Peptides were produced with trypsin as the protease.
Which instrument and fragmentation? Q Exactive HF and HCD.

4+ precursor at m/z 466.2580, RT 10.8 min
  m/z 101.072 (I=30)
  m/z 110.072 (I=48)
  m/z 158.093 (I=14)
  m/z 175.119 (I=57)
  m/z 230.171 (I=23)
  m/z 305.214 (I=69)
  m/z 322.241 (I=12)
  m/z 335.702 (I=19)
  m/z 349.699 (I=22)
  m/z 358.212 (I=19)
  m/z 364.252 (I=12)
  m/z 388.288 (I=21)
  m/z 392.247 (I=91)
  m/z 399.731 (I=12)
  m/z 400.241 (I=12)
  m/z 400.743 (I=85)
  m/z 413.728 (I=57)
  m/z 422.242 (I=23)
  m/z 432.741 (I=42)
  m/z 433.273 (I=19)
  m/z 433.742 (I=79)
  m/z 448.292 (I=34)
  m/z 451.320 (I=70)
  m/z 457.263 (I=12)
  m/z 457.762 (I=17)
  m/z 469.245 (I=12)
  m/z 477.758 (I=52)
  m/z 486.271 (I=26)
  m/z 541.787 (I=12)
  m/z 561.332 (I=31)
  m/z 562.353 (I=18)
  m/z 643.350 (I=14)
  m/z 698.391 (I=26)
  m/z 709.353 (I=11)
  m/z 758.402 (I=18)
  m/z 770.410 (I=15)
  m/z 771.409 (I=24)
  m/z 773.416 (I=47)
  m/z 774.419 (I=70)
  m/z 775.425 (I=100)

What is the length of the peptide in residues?
10 residues in total.

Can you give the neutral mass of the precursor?
1861.003 Da. Working: subtract the proton mass 1.00728 from the m/z, then multiply by 4.

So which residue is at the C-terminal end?
Lysine [K].

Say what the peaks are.
451.320 = y1 | 433.273 = b1 | 561.332 = b2 | 698.391 = b3 | 349.699 = b3++ | 413.728 = b4++ | 477.758 = b5++ | 541.787 = b6++ | 562.353 = y2-NH3 | 469.245 = b5-NH3++ | 101.072 = Q immonium | 110.072 = H immonium | 305.214 = whole tag

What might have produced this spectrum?
[+304.2071]-QQHQQQSNQK[+304.2071]
P(correct): 99%

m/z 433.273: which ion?
At m/z 433.273 the ion is b1, which denotes the first residue (Q), charge 1+.